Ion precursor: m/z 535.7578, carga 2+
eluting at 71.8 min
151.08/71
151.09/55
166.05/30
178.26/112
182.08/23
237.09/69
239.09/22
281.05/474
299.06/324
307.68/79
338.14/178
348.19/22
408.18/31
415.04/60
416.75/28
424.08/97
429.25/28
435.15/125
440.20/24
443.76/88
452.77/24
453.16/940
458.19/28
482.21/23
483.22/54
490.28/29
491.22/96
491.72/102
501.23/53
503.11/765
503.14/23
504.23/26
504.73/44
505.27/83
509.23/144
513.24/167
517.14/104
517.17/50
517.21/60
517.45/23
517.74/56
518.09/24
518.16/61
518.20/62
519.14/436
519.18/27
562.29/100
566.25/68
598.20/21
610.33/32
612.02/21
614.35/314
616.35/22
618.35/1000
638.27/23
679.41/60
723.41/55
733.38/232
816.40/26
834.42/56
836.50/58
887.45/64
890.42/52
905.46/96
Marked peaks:
166.05,y1 +M[Oxidation]
237.09,y2 +A
338.14,y3 +T
453.16,y4 +D
566.25,y5 +L
505.27,b4
618.35,b5 +L
733.38,b6 +D
834.42,b7 +T
905.46,b8 +A
435.15,y4-H2O
887.45,b8-H2O
Possible peptides:
- IYDLLDTAM[Oxidation] | very strong
Molecular formula: C47H75N9O17S
Monoisotopic mass: 1069.5002 Da
Error: +0.8 ppm
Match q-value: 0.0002
Organism: Homo sapiens
Order taken from the database: I1-L4
Likely co-fragmented peptide: AYLLNLNHL [z=2] - b3 348.19, y5 610.33, y6 723.41, y7 836.50

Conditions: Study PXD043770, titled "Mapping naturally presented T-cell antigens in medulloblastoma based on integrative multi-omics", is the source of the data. Sample: Homo sapiens. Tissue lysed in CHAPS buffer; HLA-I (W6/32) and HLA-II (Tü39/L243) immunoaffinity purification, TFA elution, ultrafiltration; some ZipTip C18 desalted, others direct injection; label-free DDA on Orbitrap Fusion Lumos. The sample: material: brain tumor tissue; clinical group: medulloblastoma; extract: HLA class I immunoprecipitation (W6/32). Enzyme: none (no digestion step). Precursors were fragmented using CID; instrument: Orbitrap Fusion Lumos.